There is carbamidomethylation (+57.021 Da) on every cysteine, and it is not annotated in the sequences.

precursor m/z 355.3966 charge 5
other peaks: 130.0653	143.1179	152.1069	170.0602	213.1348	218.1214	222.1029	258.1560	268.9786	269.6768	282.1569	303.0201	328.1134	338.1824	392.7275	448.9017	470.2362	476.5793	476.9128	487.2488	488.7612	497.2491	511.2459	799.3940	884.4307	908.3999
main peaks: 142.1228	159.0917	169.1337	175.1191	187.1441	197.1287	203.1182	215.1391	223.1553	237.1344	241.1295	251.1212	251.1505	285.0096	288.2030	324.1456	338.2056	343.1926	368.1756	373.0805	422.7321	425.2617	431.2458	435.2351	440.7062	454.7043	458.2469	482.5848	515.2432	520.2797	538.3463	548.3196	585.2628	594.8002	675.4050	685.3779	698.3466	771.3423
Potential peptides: {"LTITRPDDWHLHLR": "99%"}
Mods: none | Chemical formula: C80H125N25O21 | Theoretical neutral mass: 1771.9482 Da | Error: -0.9 ppm | Matched intensity: 50% | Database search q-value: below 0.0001 | Taxon: Cupriavidus necator | Neutral mass: 1771.947 Da
Annotation: W immonium at 159.0917; y1 at 175.1191; a2 at 187.1441; b2-H2O at 197.1287; y3^2 at 213.1348; b2 at 215.1391; int. HL-CO at 223.1553; int. HL at 251.1505; int. TR at 258.1560; y4^2 at 269.6768; y2 at 288.2030; int. WH at 324.1456; int. PDD at 328.1134; y5^2 at 338.2056; y6-NH3^2 at 422.7321; y3 at 425.2617; y6^2 at 431.2458; y10^3 at 448.9017; int. TRPD at 470.2362; y11^3 at 482.5848; y7^2 at 488.7612; y12^3 at 520.2797; y4 at 538.3463; y9^2 at 594.8002; y5 at 675.4050

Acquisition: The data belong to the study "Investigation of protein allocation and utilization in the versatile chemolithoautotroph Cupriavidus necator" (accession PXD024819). The biological material was derived from Cupriavidus necator H16. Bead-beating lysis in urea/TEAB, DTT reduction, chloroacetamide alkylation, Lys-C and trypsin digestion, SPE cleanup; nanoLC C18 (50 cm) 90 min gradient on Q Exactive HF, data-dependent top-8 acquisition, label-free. Recorded for this sample: strain: H16 (DSM 428); genome: GCA_000009285.2; material: whole cells; setting: chemostat steady state; medium: minimal medium, ammonium limitation (fructose carbon source); dilution rate: 0.20 per hour. Digest: trypsin. Mass spectrometer Q Exactive HF, fragmentation HCD.